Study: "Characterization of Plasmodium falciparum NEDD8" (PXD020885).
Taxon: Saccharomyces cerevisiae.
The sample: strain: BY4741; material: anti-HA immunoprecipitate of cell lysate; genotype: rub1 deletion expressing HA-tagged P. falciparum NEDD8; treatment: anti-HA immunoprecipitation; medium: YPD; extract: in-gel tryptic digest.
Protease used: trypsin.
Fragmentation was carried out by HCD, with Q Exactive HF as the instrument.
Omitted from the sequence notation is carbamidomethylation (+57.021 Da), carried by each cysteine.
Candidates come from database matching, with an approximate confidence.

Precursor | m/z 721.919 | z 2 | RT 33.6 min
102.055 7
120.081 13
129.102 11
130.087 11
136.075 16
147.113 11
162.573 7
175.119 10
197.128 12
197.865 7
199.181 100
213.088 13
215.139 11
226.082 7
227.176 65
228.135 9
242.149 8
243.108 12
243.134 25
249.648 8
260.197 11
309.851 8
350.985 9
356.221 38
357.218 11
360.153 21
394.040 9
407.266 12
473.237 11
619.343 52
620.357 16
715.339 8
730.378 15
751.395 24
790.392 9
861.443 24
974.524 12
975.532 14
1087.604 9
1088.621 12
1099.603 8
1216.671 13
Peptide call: IIEIINQPDFLK - 0.99
Modified residues: none; Calculated monoisotopic mass: 1441.8181 Da; Share of listed intensity explained: 73%; Bond coverage: 8 of 11; Order not fixed by the main ion series: N6-Q7, P8-D9
Annotated peaks: E immonium = 102.055, F immonium = 120.081, y1-H2O+ = 129.102, y1-NH3+ = 130.087, y1+ = 147.113, a2+ = 199.181, int PD = 213.088, int IE-CO = 215.139, b2+ = 227.176, int IN = 228.135, int NQ = 243.108, int IE = 243.134, y2+ = 260.197, b3+ = 356.221, int PDF = 360.153, y3+ = 407.266, int PDFL = 473.237, y5+ = 619.343, y6-NH3+ = 730.378, y7+ = 861.443, y8+ = 974.524, y8+ iso1 = 975.532, y9+ = 1087.604, y10+ = 1216.671